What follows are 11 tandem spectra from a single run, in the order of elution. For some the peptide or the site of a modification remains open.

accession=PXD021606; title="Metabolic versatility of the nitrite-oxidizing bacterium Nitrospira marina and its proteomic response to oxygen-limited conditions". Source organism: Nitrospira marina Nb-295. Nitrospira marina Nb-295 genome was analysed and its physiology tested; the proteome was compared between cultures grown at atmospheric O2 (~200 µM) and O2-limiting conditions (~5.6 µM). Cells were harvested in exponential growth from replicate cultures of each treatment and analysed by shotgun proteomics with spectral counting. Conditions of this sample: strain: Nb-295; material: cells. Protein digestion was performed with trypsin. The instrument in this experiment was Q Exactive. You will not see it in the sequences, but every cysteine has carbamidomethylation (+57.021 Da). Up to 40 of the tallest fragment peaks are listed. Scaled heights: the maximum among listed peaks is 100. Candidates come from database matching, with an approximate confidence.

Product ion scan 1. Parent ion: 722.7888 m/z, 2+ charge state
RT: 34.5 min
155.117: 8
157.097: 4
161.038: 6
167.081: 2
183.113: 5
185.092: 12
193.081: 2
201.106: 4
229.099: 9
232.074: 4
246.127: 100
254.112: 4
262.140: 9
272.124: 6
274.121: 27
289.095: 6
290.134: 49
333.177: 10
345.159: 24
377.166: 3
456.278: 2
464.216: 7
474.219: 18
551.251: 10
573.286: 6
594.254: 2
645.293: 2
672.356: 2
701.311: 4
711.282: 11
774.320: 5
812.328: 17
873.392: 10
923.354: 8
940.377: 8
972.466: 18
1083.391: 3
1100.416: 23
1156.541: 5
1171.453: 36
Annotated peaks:
a2: 246.127
y10: 1171.453
b2: 274.121
b3: 345.159
y9: 1100.416
y7: 812.328
y6: 711.282
y5: 551.251
y3: 333.177
y2: 262.140
y8-NH3: 923.354
y8: 940.377
y4: 464.216
internal CQ: 289.095
internal AC: 232.074
y9-NH3: 1083.391
Candidate sequences:
* CLACQTCSMADK | very high

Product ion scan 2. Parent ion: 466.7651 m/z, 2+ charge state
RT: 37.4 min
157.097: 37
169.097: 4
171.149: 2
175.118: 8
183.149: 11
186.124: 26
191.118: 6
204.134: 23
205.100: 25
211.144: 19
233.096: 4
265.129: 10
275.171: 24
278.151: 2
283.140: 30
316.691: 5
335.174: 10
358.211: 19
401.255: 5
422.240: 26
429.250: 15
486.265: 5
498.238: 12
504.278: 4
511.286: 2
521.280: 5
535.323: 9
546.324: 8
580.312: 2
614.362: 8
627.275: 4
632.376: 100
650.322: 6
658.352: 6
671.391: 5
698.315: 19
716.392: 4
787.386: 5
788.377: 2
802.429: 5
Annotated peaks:
y6: 632.376
b3-H2O: 283.140
y2-H2O: 186.124
y4: 422.240
y3: 275.171
y2: 204.134
internal PLF: 358.211
internal PL: 211.144
internal PLFA: 429.250
internal PL-CO: 183.149
y5: 535.323
b6: 658.352
y6(2+): 316.691
b5: 511.286
Candidate sequences:
* DGKPLFAGK | very high

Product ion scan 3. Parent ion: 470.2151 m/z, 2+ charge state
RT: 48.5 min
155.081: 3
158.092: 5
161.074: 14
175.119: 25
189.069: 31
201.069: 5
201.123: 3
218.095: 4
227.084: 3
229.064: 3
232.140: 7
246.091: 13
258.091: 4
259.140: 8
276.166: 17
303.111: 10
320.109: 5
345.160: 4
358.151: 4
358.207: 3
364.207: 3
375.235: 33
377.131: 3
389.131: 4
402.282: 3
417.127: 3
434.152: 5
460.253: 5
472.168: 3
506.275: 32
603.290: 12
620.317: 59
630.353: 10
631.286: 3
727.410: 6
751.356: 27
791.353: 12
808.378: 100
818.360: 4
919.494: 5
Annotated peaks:
y7: 808.378
y5: 620.317
y3: 375.235
y4: 506.275
b2: 189.069
y6: 751.356
y1: 175.119
y2: 276.166
a2: 161.074
internal MN: 246.091
y5-NH3: 603.290
y7-NH3: 791.353
internal GMN: 303.111
y2-NH3: 259.140
b4: 434.152
b3: 320.109
y1-NH3: 158.092
internal MN-CO: 218.095
internal NMV: 345.160
internal MNM: 377.131
internal VT: 201.123
y3-NH3: 358.207
b4-NH3: 417.127
Candidate sequences:
* MGMNMVTR | very high

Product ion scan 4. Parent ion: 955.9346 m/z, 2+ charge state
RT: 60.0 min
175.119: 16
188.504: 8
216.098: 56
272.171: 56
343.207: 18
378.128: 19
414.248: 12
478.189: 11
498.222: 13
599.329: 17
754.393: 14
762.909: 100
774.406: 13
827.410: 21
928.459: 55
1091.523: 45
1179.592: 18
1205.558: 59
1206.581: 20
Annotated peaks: no assignments
Candidate sequences: unknown

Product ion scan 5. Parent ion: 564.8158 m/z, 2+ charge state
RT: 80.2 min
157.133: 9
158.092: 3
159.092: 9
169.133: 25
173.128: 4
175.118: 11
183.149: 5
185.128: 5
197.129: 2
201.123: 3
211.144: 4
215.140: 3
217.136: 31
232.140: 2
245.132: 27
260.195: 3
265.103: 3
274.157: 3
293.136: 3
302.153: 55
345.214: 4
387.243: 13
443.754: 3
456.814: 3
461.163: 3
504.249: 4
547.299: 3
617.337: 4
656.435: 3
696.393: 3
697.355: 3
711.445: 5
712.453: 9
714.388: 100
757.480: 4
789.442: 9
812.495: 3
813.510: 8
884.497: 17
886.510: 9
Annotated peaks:
y7: 714.388
b3: 302.153
a2: 217.136
b2: 245.132
y9: 884.497
y1: 175.118
internal IP-CO: 183.149
y5: 504.249
internal IP: 211.144
y6: 617.337
y7-NH3: 697.355
internal LT: 215.140
a3: 274.157
y1-NH3: 158.092
y2: 232.140
internal LT-H2O: 197.129
Candidate sequences:
* LMGIPLTGNGR | very high

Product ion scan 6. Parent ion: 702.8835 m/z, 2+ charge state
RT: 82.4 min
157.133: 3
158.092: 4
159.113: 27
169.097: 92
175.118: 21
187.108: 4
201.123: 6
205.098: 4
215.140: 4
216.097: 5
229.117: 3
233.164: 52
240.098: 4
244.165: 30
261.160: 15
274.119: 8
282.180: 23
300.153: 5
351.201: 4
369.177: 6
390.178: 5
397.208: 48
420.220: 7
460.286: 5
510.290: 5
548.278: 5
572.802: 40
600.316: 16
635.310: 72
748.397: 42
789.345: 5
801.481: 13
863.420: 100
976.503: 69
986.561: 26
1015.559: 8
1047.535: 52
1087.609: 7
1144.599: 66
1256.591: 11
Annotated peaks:
y8: 863.420
internal PA: 169.097
y6: 635.310
y9: 976.503
y11: 1144.599
y10: 1047.535
a2: 233.164
internal PAID: 397.208
y7: 748.397
y11(2+): 572.802
internal PAI: 282.180
y1: 175.118
b2: 261.160
y4: 420.220
internal IS: 201.123
y5: 548.278
internal PAIDI: 510.290
internal SQ: 216.097
internal AID: 300.153
y1-NH3: 158.092
internal ID: 229.117
Candidate sequences:
* IFPAIDISQSGTR | low
* LFPAIDISQSGTR | low

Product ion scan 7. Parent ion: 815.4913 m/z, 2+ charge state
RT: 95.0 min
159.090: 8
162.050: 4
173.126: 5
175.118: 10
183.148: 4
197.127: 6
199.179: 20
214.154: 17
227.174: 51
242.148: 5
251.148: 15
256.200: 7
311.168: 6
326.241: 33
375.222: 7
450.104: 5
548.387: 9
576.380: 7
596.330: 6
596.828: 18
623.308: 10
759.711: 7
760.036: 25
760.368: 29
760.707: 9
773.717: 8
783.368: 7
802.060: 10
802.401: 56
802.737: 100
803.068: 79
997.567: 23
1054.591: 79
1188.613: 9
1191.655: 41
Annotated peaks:
y10: 1054.591
b2: 227.174
y11: 1191.655
b3: 326.241
y9: 997.567
a2: 199.179
y1: 175.118
a5: 548.387
b5: 576.380
y11(2+): 596.330
Candidate sequences:
* LLVLHGPNLNLLGTR | high

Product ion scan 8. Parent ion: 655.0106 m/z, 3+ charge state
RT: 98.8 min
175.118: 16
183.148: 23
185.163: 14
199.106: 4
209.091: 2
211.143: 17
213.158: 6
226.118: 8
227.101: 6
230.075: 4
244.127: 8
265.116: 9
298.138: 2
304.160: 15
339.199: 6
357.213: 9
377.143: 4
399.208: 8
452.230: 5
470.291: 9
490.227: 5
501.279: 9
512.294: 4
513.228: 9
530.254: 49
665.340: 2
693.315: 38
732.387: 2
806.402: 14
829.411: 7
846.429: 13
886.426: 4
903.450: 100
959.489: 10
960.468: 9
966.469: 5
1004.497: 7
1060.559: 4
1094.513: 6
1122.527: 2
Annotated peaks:
y7: 903.450
y4: 530.254
y5: 693.315
internal PL-CO: 183.148
internal PL: 211.143
y1: 175.118
y2: 304.160
y6: 806.402
b7: 846.429
y4-NH3: 513.228
b3: 357.213
b4: 470.291
b2: 244.127
b2-H2O: 226.118
y8: 1004.497
b3-H2O: 339.199
b2-NH3: 227.101
internal LFDN: 490.227
y7(2+): 452.230
y7-NH3: 886.426
internal DN: 230.075
internal TP: 199.106
internal FDN: 377.143
b9: 1060.559
b6: 732.387
Candidate sequences:
* DKILFDNLTPLYPEER | very high

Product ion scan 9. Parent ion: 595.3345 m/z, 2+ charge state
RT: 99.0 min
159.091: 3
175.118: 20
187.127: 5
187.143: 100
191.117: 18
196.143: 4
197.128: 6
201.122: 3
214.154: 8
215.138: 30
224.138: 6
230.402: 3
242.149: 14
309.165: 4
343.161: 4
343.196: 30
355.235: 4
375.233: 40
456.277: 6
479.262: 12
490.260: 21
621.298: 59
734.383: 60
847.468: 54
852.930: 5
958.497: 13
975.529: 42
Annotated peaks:
a2: 187.143
y6: 734.383
y5: 621.298
y7: 847.468
y8: 975.529
y3: 375.233
b2: 215.138
b3: 343.196
y4: 490.260
y1: 175.118
internal LQ: 242.149
y8-NH3: 958.497
y8-H2O(2+): 479.262
internal LQ-CO: 214.154
b2-H2O: 197.128
b4: 456.277
internal LQL: 355.235
internal SL: 201.122
Candidate sequences:
* TLQLIMDSLR | very high

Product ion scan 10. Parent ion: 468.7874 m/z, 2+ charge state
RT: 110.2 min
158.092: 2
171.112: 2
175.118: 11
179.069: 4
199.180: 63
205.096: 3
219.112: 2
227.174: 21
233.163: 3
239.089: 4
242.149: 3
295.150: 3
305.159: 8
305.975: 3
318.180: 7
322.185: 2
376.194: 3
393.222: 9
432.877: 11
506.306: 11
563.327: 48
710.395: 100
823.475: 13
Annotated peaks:
y6: 710.395
a2: 199.180
y5: 563.327
b2: 227.174
y7: 823.475
y4: 506.306
y1: 175.118
y3: 393.222
y2-NH3: 305.159
internal LFG: 318.180
internal FG: 205.096
internal GLA: 242.149
y3-NH3: 376.194
y2: 322.185
y1-NH3: 158.092
internal AF: 219.112
internal GL: 171.112
Candidate sequences:
* LLFGLAFR | very high

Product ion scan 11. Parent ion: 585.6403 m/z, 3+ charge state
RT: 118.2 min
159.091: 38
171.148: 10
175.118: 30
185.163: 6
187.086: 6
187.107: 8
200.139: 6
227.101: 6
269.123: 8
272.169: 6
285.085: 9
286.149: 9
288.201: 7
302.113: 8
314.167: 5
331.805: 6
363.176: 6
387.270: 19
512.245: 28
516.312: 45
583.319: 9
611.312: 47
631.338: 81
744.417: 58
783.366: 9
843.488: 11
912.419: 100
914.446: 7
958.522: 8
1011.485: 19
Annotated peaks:
b7: 912.419
y5: 631.338
y6: 744.417
b5: 611.312
y4: 516.312
immonium W: 159.091
y1: 175.118
b4: 512.245
b8: 1011.485
y3: 387.270
y7: 843.488
b2: 286.149
a5: 583.319
internal WD: 302.113
y8: 958.522
b2-NH3: 269.123
y2: 288.201
internal PE: 227.101
Candidate sequences:
* ERPEVWDVLDEVIR | very high